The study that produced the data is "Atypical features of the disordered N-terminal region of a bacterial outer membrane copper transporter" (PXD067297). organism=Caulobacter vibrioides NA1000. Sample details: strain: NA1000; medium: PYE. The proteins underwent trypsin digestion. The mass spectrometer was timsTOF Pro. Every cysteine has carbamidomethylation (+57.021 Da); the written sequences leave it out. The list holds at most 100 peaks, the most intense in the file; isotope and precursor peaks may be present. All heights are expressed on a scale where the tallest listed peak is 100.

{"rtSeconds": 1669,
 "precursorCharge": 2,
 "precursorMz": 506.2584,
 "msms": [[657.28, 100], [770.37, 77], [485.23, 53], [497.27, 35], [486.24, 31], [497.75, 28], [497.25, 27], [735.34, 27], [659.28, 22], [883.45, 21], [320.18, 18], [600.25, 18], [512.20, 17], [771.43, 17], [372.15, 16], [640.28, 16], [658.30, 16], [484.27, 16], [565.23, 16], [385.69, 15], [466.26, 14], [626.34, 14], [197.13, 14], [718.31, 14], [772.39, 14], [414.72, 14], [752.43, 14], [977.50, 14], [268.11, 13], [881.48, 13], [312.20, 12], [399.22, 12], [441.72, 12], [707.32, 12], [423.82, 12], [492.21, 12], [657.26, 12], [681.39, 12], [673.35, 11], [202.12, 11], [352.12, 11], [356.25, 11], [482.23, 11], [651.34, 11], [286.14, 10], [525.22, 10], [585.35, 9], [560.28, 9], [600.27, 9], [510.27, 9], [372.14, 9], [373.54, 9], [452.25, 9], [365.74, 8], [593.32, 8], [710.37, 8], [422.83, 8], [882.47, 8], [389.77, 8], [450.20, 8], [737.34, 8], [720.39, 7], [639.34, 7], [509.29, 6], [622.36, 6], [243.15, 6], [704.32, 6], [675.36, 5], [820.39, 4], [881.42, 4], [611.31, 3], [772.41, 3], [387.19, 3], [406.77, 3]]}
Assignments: 286.14 = internal LGD; 372.15 = y3+; 385.69 = y7++; 485.23 = y4+; 486.24 = y4+ isotope; 497.25 = p-H2O++; 497.75 = p-NH3++; 622.36 = b6-H2O+; 657.28 = y6+; 710.37 = b7-NH3+; 770.37 = y7+; 883.45 = y8+
Proposed peptides:
1. QLLGDISHE - 0.99
Calculated mass: 1010.5033 Da | Precursor error: -1.0 ppm | Bond coverage: 5 of 8 | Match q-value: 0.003 | Protein match: histidine kinase (CCNA_01352, A0A0H3C728) | Organism: Caulobacter vibrioides | Stretches of unproven order: G4-D5, S7-E9